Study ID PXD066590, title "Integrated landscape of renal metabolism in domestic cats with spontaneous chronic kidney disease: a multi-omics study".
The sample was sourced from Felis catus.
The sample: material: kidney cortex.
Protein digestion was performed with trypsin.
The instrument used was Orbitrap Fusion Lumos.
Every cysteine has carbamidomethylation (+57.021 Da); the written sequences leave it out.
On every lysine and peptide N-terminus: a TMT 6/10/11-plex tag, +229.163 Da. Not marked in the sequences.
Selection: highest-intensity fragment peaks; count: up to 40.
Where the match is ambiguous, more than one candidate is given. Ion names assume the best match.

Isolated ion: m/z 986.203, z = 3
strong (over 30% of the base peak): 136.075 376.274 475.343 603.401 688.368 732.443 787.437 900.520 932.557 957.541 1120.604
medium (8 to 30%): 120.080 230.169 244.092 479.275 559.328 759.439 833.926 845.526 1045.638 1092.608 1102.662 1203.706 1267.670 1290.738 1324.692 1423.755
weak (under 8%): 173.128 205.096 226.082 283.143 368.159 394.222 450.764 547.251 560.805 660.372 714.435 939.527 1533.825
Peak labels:
  120.080 Imm-F
  136.075 Imm-Y
  205.096 int(FG)
  226.082 int(NE-H2O)
  230.169 whole tag
  244.092 int(NE)
  368.159 int(GYF)
  376.274 y1
  475.343 y2
  559.328 b3
  603.401 y3
  660.372 a4
  688.368 b4
  714.435 y4-H2O
  732.443 y4
  759.439 a5
  787.437 b5
  845.526 y5
  900.520 b6
  932.557 y6
  939.527 b7-H2O
  957.541 b7
  1045.638 y7
  1092.608 a8
  1102.662 y8
  1120.604 b8
  1203.706 y9
  1267.670 b9
  1290.738 y10
  1324.692 b10
  1423.755 b11
  1533.825 y12
Top hit: TVEEVLGYFGVNESTGLSLEQVK (firm, 99%)
PTMs: only the fixed ones; Calculated mass: 2955.5847 Da; Share of listed intensity explained: 93%; Protein's organism: Felis catus